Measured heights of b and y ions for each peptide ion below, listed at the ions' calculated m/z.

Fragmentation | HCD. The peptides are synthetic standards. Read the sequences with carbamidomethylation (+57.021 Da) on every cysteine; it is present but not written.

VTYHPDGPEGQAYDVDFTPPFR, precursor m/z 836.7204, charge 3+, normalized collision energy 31
175.119 [15] y1
201.123 [9] b2
258.650 [10] y4^2+
419.240 [14] y3
434.203 [4] b8^2+
498.725 [9] b9^2+
501.246 [15] b4
516.293 [100] y4
527.235 [8] b10^2+
591.265 [11] b11^2+
617.341 [32] y5
626.783 [15] b12^2+
708.315 [2] b13^2+
713.325 [12] b6
764.409 [47] y6
765.828 [4] b14^2+
770.347 [11] b7
821.381 [2] y14^2+
867.400 [2] b8
879.436 [65] y7
978.504 [28] y8
996.442 [20] b9
1053.464 [10] b10
1093.531 [37] y9
1154.519 [5] y20^2+
1181.522 [18] b11
1252.559 [19] b12
1256.595 [20] y10
1327.632 [9] y11
1415.623 [3] b13
1530.650 [7] b14

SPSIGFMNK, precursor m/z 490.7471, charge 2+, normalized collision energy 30
147.113 [23] y1
185.092 [66] b2
261.156 [29] y2
272.124 [25] b3
355.189 [2] y6^2+
385.208 [2] b4
392.196 [20] y3
442.230 [1] b5
447.231 [75] y8^2+
539.265 [12] y4
589.298 [2] b6
596.286 [100] y5
709.370 [36] y6
796.402 [86] y7
893.455 [5] y8

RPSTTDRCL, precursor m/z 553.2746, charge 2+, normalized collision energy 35
132.102 [10] y1
254.161 [16] b2
292.133 [23] y2
341.193 [4] b3
383.182 [2] y6^2+
407.712 [49] b7^2+
442.241 [9] b4
448.234 [75] y3
475.224 [27] y8^2+
487.727 [41] b8^2+
543.289 [14] b5
563.261 [6] y4
658.315 [86] b6
664.308 [7] y5
765.356 [15] y6
814.417 [4] b7
852.388 [33] y7
949.441 [100] y8

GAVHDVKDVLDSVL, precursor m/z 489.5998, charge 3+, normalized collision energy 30
129.066 [1] b2
132.102 [100] y1
228.134 [5] b3
231.170 [5] y2
365.193 [6] b4
411.709 [7] b8^2+
461.243 [14] b9^2+
480.220 [13] b5
517.785 [14] b10^2+
575.299 [20] b11^2+
579.289 [17] b6
618.815 [24] b12^2+
668.349 [3] b13^2+
707.383 [3] b7
822.410 [11] b8
921.479 [8] b9
1034.563 [5] b10
1149.590 [2] b11
1236.622 [2] b12

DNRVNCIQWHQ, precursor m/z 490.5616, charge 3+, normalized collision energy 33
147.076 [58] y1
193.593 [2] b3^2+
230.077 [6] b2
284.135 [100] y2
299.640 [1] y4^2+
300.148 [20] b5^2+
356.182 [2] y5^2+
380.164 [34] b6^2+
386.178 [28] b3
470.215 [33] y3
485.247 [24] b4
598.273 [31] y4
599.290 [58] b5
620.804 [3] y9^2+
677.825 [1] y10^2+
711.357 [10] y5
759.320 [38] b6
871.388 [2] y6
872.404 [4] b7
985.431 [1] y7
1000.463 [1] b8

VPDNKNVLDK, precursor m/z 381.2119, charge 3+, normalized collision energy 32
147.113 [70] y1
188.116 [1] y3^2+
197.128 [4] b2
237.650 [2] y4^2+
262.140 [100] y2
277.650 [6] b5^2+
312.155 [13] b3
334.672 [8] b6^2+
358.719 [4] y6^2+
375.224 [57] y3
415.740 [28] y7^2+
426.198 [2] b4
473.254 [34] y8^2+
474.292 [32] y4
521.780 [61] y9^2+
588.335 [42] y5
668.336 [24] b6
716.430 [19] y6
830.473 [26] y7
945.500 [34] y8

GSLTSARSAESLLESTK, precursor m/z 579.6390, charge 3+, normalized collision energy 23
145.061 [4] b2
147.113 [1] y1
248.160 [1] y2
258.145 [2] b3
289.163 [1] y5^2+
335.193 [3] y3
337.185 [1] b7^2+
345.705 [1] y6^2+
359.193 [8] b4
389.221 [2] y7^2+
416.220 [2] b9^2+
446.225 [2] b5
453.743 [1] y8^2+
464.235 [5] y4
480.741 [3] b10^2+
524.257 [2] b11^2+
577.319 [14] y5
580.799 [2] b12^2+
610.828 [3] y11^2+
637.341 [1] b13^2+
646.346 [15] y12^2+
673.363 [1] b7
689.862 [58] y13^2+
701.862 [1] b14^2+
740.386 [100] y14^2+
745.378 [1] b15^2+
760.395 [1] b8
777.435 [8] y7
796.928 [23] y15^2+
831.432 [2] b9
906.478 [5] y8
960.474 [2] b10
1047.506 [1] b11
1064.547 [1] y10
1160.591 [1] b12

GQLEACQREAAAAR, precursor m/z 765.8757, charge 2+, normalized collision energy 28
175.119 [48] y1
186.087 [31] b2
246.156 [7] y2
299.171 [12] b3
317.193 [10] y3
428.214 [7] b4
436.738 [6] y8^2+
459.267 [38] y5
499.251 [8] b5
552.272 [100] y10^2+
588.310 [16] y6
607.783 [6] b11^2+
643.301 [9] b12^2+
943.441 [7] b8
1072.484 [24] b9
1143.521 [6] b10
1214.558 [13] b11
1285.595 [13] b12
1356.632 [51] b13

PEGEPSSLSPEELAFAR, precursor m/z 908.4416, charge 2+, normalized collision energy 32
175.119 [5] y1
227.103 [42] b2
246.156 [4] y2
284.124 [27] b3
393.224 [6] y3
413.167 [94] b4
464.262 [6] y4
466.745 [1] y8^2+
510.219 [3] b5
577.346 [8] y5
597.251 [5] b6
684.284 [4] b7
702.362 [27] y13^2+
706.388 [6] y6
795.394 [1] y15^2+
797.368 [8] b8
835.431 [2] y7
884.400 [8] b9
932.484 [58] y8
1019.516 [56] y9
1132.600 [16] y10
1219.632 [19] y11
1239.538 [1] b12
1306.664 [12] y12
1403.717 [100] y13
1532.759 [1] y14
1589.781 [8] y15

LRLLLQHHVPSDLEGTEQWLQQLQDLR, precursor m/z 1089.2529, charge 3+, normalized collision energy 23
175.119 [14] y1
270.192 [3] b2
288.203 [50] y2
403.230 [12] y3
506.314 [55] b8^2+
531.289 [19] y4
555.848 [100] b9^2+
609.445 [4] b5
644.373 [17] y5
647.891 [7] b11^2+
705.404 [36] b12^2+
737.503 [9] b6
761.946 [8] b13^2+
772.431 [21] y6
826.468 [34] b14^2+
854.978 [7] b15^2+
874.562 [23] b7
900.490 [28] y7
905.502 [7] b16^2+
928.979 [3] y15^2+
970.023 [25] b17^2+
1011.621 [12] b8
1013.574 [27] y8
1034.053 [37] b18^2+
1078.535 [76] y18^2+
1110.689 [75] b9
1127.092 [24] b19^2+
1128.069 [18] y19^2+
1183.634 [27] b20^2+
1196.598 [11] y20^2+
1199.653 [19] y9
1247.664 [14] b21^2+
1265.128 [3] y21^2+
1311.693 [17] b22^2+
1327.712 [13] y10
1368.235 [11] b23^2+
1456.754 [4] y11
1489.778 [22] b25^2+
1546.320 [6] b26^2+
1614.823 [13] y13
1856.950 [6] y15

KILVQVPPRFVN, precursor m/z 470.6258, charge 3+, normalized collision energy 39
133.061 [100] y1
242.186 [9] b2
355.270 [22] b3
365.206 [17] y6^2+
454.339 [37] b4
535.299 [7] y4
582.397 [27] b5
632.352 [59] y5
729.404 [88] y6
828.473 [8] y7

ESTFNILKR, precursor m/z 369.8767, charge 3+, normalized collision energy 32
175.119 [63] y1
208.653 [4] y3^2+
265.195 [7] y4^2+
303.214 [42] y2
322.216 [36] y5^2+
395.750 [62] y6^2+
416.298 [100] y3
446.274 [12] y7^2+
489.790 [3] y8^2+
529.382 [68] y4
643.425 [99] y5
790.493 [18] y6

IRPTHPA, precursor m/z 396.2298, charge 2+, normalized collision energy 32
187.108 [100] y2
270.192 [10] b2
303.180 [5] b5^2+
468.293 [9] b4
522.267 [3] y5
605.352 [45] b5

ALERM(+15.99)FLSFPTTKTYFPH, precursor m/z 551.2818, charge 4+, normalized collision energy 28
156.077 [13] y1
185.128 [12] b2
253.130 [26] y2
309.157 [3] b5^2+
332.658 [1] y5^2+
364.522 [11] y9^3+
382.692 [11] b6^2+
396.706 [1] y6^2+
400.198 [4] y3
413.545 [2] y10^3+
439.234 [4] b7^2+
447.229 [3] y7^2+
470.272 [1] b4
480.250 [1] y12^3+
482.750 [4] b8^2+
497.753 [5] y8^2+
529.273 [1] y13^3+
546.280 [100] y9^2+
547.289 [14] b14^3+
563.261 [3] y4
617.308 [6] b5
619.814 [15] y10^2+
630.319 [5] y15^3+
655.334 [1] b11^2+
663.330 [46] y11^2+
664.309 [16] y5
673.333 [63] y16^3+
711.028 [13] y17^3+
719.872 [8] y12^2+
764.376 [28] b6
792.404 [3] y6
793.406 [3] y13^2+
877.460 [4] b7
893.452 [6] y7
964.492 [5] b8
994.499 [5] y8
1091.552 [9] y9
1111.560 [2] b9